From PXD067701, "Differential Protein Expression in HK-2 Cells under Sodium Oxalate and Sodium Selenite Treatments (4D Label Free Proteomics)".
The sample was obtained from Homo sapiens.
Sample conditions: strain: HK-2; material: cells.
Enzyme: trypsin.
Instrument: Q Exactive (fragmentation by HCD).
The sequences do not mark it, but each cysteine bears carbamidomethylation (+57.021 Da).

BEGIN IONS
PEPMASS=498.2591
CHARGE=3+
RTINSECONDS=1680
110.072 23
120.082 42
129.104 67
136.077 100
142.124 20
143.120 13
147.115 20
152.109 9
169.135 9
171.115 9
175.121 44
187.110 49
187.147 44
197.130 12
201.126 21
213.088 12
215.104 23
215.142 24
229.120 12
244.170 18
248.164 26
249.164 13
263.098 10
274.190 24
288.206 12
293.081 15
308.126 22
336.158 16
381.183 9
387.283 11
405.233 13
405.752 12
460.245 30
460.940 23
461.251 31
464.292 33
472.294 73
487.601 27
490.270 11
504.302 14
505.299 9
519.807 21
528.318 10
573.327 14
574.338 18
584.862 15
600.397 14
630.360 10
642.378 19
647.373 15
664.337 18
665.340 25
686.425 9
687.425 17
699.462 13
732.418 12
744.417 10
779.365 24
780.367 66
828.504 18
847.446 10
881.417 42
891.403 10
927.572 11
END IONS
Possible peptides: {"DVVYNASNNELVR": "speculative, 35%"}
Precursor neutral mass: 1491.755 Da
Ion assignments:
  136.077 imm Y
  175.121 y1
  187.110 a2
  215.104 b2
  274.190 y2
  630.360 y5